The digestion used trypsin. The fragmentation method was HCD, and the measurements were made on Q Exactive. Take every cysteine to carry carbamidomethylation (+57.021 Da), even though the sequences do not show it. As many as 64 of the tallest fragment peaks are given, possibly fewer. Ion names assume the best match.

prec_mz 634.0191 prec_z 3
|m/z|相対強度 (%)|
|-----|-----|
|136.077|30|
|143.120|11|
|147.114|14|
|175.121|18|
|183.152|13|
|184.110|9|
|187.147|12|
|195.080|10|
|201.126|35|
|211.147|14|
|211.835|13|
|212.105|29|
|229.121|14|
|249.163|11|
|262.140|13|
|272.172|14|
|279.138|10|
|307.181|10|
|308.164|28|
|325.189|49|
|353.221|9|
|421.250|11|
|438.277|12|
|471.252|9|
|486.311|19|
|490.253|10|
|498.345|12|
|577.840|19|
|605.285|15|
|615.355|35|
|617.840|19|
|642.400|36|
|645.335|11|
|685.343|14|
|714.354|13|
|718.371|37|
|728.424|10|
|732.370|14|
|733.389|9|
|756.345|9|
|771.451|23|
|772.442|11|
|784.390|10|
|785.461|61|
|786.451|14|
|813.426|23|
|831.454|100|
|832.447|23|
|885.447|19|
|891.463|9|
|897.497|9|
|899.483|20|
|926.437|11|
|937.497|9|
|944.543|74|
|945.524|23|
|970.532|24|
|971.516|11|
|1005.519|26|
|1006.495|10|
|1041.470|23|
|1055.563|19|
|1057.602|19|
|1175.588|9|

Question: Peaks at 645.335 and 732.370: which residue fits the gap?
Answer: The difference is 87.035, which corresponds to serine (S), residue mass 87.032.

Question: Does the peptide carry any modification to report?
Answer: No.

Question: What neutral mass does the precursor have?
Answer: 1899.035 Da, i.e. (m/z − 1.00728) × 3.

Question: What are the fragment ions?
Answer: {"y1 +R": 175.121, "y4 +PIL": 498.345, "y6 +GS": 642.400, "y7 +E": 771.451, "y8 +Q": 899.483, "y9 +A": 970.532, "b4": 353.221, "b6 +YE": 645.335, "b7 +S": 732.370, "b7-H2O": 714.354, "b8-H2O": 813.426, "imm Y": 136.077}

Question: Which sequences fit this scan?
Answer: PALAYESVVAQEGSPILR
Assignment confidence: very high

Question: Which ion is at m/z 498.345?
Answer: m/z: 498.345 | Ion: y4 | Description: the last 4 residues (PILR), charge 1+

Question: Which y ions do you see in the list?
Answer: y1, y4, y6, y7, y8 and y9.